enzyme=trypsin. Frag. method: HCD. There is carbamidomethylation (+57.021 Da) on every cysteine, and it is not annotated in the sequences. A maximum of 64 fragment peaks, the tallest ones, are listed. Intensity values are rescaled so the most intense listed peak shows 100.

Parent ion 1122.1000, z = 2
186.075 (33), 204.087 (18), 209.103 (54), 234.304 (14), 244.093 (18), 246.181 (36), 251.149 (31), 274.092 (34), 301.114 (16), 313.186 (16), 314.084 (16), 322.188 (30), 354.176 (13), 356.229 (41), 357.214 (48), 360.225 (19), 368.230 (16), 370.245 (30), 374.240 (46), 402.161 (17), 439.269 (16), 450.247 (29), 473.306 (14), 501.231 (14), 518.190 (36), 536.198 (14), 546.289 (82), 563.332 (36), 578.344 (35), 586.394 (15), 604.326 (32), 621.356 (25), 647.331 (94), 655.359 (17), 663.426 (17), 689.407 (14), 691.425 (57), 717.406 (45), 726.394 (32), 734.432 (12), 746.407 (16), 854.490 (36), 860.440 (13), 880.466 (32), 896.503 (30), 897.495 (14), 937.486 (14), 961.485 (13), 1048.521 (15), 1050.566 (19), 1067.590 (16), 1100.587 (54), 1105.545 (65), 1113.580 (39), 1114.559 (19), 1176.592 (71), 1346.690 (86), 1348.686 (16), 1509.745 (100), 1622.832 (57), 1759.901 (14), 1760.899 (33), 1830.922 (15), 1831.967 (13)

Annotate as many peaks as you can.
- 246.181: y2 +VK
- 374.240: y3 +Q
- 546.289: y5 +GD
- 647.331: y6 +T
- 746.407: y7 +V
- 860.440: y8 +N
- 961.485: y9 +T
- 1048.521: y10 +S
- 1105.545: y11 +G
- 1176.592: y12 +A
- 1346.690: y14 +GI
- 1509.745: y15 +Y
- 1622.832: y16 +L
- 1759.901: y17 +H
- 880.466: y17²⁺
- 1830.922: y18 +A
- 621.356: b6
- 734.432: b7 +L
- 897.495: b8 +Y
- 1067.590: b10 +GI
- 356.229: y3-H2O
- 357.214: y3-NH3
- 604.326: b6-NH3
- 717.406: b7-NH3
- 937.486: b9-NH3
- 1050.566: b10-NH3
- 1113.580: p-NH3²⁺
- 209.103: int. AH
- 244.093: int. DQ
- 251.149: int. HL
- 301.114: int. GDQ
- 313.186: int. AGIA
- 322.188: int. IAH
- 402.161: int. TGDQ

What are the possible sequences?
  [Carbamyl]-KAGIAHLYGIAGSTNVTGDQVK (90%)